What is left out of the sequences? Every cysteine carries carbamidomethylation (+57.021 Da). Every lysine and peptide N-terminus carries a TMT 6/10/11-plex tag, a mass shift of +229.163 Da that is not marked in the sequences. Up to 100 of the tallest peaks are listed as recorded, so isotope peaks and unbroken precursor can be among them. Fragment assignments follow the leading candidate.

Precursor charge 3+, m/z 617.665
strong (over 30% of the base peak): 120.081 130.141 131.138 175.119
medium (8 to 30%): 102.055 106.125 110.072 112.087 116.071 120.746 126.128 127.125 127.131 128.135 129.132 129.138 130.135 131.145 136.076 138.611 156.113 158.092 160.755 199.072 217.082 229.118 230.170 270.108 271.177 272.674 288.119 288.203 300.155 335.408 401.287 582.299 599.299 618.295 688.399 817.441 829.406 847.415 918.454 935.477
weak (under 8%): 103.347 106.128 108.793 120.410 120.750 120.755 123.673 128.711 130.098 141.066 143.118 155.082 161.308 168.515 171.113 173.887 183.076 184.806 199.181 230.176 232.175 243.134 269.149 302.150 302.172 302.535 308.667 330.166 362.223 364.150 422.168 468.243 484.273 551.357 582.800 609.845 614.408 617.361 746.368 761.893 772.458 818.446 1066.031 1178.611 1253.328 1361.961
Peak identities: tag reporter at 130.141; y1 at 175.119; tag reporter at 131.138; F immonium at 120.081; tag reporter at 131.145; b3-NH3 at 599.299; y1-NH3 at 158.092; intact tag at 230.170; y2 at 288.203; b8^2 at 582.299; tag reporter at 129.138; tag reporter at 126.128; int EAS-H2O at 270.108; y7 at 817.441; tag reporter at 129.132; tag reporter at 127.131; y3 at 401.287; y6 at 688.399; tag reporter at 130.135; E immonium at 102.055; int EAS at 288.119; int VE at 229.118; b6-NH3 at 918.454; tag reporter at 127.125; R-NH3 immonium at 112.087; y2-NH3 at 271.177; b6 at 935.477; tag reporter at 128.135; int SE at 217.082; int SE-H2O at 199.072; b3-NH3^2 at 300.155; b5-NH3 at 847.415; y7 isotope at 818.446; int AV-CO at 143.118; int EL at 243.134; b2-NH3 at 484.273; int SEL at 330.166; int AV at 171.113; b8^2 isotope at 582.800; b6^2 at 468.243; int DFT at 364.150; b3^2 at 308.667; b4-NH3 at 746.368
Top hit: DRDFTAVEASELIR
Match probability: 99%
PTMs: only the fixed ones
Formula: C77[13C]4H132N21[15N]O27
Calculated mass: 1849.9737 Da
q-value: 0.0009
Precursor neutral mass: 1849.973 Da
Stretches of unproven order: D1-D3, F4-A6, A9-E11

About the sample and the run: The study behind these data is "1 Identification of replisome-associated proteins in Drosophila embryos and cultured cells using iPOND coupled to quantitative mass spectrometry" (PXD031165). Taxonomy: Drosophila melanogaster. iPOND (isolation of proteins on nascent DNA) coupled to TMT quantitative proteomics was used to identify replication fork-associated proteins in post-MZT Drosophila embryos and cultured S2 cells. EdU pulse-labelled samples were compared with thymidine chase controls across biological replicates multiplexed in one TMT experiment per system. Experimental condition: material: whole embryos; time: 3-5 h after egg laying (post-MZT); extract: iPOND streptavidin pull-down of EdU-labelled nascent chromatin; multiplexed conditions: EdU pulse and thymidine chase replicates. Proteins were subjected to digestion with trypsin. Fragmentation method: HCD.